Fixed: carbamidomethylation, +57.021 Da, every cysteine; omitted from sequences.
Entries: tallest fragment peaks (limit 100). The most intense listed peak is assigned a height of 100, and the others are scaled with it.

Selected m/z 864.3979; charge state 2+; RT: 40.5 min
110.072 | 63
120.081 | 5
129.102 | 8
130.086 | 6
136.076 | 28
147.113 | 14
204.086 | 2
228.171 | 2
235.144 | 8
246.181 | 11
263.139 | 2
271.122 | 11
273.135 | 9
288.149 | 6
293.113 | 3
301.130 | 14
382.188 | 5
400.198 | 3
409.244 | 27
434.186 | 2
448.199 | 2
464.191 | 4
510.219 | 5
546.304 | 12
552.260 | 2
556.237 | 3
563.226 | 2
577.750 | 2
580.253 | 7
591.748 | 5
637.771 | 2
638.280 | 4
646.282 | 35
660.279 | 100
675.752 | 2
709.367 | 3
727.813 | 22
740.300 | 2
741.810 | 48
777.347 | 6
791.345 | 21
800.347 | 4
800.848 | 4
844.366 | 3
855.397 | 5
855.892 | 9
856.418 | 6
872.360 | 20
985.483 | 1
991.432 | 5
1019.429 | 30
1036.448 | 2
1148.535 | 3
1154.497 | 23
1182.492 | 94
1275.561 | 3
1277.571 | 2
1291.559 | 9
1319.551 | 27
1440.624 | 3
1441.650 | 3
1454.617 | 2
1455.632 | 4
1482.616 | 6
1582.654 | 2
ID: MRYEYEFYHYVK
Conf.: 99%
Other possibilities: none in contention
Chemical formula: C83H110N18O21S | Theoretical neutral mass: 1726.7814 Da | Mass error: -0.1 ppm | Intensity explained: 85% | Residues the ladder does not order: M1-R2, Y3-E4
Peak identities:
- 147.11: y1 +K
- 246.18: y2 +V
- 409.24: y3 +Y
- 546.30: y4 +H
- 709.37: y5 +Y
- 985.48: y7 +EF
- 1148.54: y8 +Y
- 288.15: b2 +MR
- 580.25: b4 +YE
- 872.36: b6 +YE
- 1019.43: b7 +F
- 510.22: b7(2+)
- 1182.49: b8 +Y
- 591.75: b8(2+)
- 1319.55: b9 +H
- 660.28: b9(2+)
- 1482.62: b10 +Y
- 741.81: b10(2+)
- 791.35: b11(2+) +V
- 129.10: y1-H2O
- 130.09: y1-NH3
- 228.17: y2-H2O
- 271.12: b2-NH3
- 434.19: b3-NH3
- 563.23: b4-NH3
- 552.26: a4
- 844.37: a6
- 991.43: a7
- 1154.50: a8
- 1291.56: a9
- 1454.62: a10
- 855.40: prec-H2O(2+)
- 855.89: prec-NH3(2+)
- 235.14: int YV-CO
- 263.14: int YV
- 273.14: int YH-CO
- 293.11: int YE
- 301.13: int YH
- 400.20: int HYV
- 448.20: int FYH
- 464.19: int YHY
- 110.07: Imm-H
- 120.08: Imm-F
- 136.08: Imm-Y

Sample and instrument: Taxon: Homo sapiens. Protein digestion was performed with trypsin. The spectra were recorded with HCD fragmentation.